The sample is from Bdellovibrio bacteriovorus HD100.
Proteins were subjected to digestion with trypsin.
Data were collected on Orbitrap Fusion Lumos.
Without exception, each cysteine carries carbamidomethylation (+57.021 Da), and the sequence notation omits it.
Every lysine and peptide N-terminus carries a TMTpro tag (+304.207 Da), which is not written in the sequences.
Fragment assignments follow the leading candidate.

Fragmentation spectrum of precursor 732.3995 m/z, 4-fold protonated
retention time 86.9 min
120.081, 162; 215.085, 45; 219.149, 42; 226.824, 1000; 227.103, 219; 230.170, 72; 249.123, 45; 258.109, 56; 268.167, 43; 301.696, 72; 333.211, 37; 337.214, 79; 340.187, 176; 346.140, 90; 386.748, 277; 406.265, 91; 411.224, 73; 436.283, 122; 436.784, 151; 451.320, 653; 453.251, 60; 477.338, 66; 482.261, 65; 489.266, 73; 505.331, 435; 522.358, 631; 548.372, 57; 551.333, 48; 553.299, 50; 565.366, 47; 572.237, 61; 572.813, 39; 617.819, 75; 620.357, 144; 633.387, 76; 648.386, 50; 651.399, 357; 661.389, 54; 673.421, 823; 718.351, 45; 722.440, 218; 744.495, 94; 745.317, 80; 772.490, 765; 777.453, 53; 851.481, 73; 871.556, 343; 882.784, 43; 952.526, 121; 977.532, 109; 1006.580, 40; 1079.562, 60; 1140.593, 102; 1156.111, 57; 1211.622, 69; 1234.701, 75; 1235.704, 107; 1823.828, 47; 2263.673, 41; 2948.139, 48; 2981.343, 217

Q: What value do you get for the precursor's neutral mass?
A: 2925.569 Da [(m/z − 1.00728) × 4].

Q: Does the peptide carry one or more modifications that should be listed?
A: No, there is none to report.

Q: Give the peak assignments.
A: y1 (451.320), y2 (522.358), y3 (651.399), y4 (722.440), y5 (851.481), y6 (952.526), y8 (1140.593), y9 (1211.622), b1 (406.265), b2 (505.331), b4 (673.421), b5 (772.490), b6 (871.556), b9 (1234.701), y3-H2O (633.387), a2 (477.338), a5 (744.495), internal-PE (227.103), internal-FT (249.123), internal-VPA (268.167), internal-PEI (340.187), internal-PEIA (411.224), internal-PEIAA (482.261), internal-PEIAAA (553.299), imm F (120.081), b9 isotope (1235.704)

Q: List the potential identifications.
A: TVPAVVFTDPEIAAAGMTEAEAK (prob. 0.99)